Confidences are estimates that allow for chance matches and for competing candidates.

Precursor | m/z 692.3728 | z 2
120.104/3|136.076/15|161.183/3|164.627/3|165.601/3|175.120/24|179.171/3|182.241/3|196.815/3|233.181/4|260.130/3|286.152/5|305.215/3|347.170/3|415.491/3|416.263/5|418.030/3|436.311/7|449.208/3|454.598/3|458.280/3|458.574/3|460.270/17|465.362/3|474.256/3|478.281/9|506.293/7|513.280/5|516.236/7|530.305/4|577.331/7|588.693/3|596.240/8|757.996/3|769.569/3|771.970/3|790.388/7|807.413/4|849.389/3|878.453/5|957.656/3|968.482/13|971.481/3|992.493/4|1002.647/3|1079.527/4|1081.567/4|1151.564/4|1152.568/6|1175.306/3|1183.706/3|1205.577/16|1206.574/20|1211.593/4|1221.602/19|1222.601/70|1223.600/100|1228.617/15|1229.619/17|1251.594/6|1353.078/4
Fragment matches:
175.12	y1+
416.26	y3+
530.31	y4+
807.41	y6+
878.45	y7+
992.49	y8+
506.29	b2+
577.33	b3+
968.48	b6+
1081.57	b7+
286.15	y2-NH3+
513.28	y4-NH3+
790.39	y6-NH3+
136.08	imm. Y
305.22	tag ion
Peptide candidates:
1. [+304.2071]-SNANYNLQR | confident
Formula: C52[13C]7H95N17[15N]2O19; Intensity explained: 21%; Bonds covered: 7 of 8; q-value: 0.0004; Protein: Spectrin beta chain (Sptbn4, Q8VIE5); Measured neutral mass: 1382.731 Da; Stretches of unproven order: N4-Y5

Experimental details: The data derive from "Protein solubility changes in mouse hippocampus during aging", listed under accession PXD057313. Species of origin: Mus musculus. The study examines how protein solubility changes in the mouse hippocampus during aging, profiling soluble and insoluble protein fractions. Samples from different ages and fractions were labelled with 18-plex TMT, pooled, and fractionated by basic pH reverse phase chromatography, so each run holds all conditions. Sample conditions: run type: fraction series; material: hippocampus; fraction: 34. The proteins underwent trypsin digestion. Instrument: Orbitrap Exploris 480; fragmentation: HCD.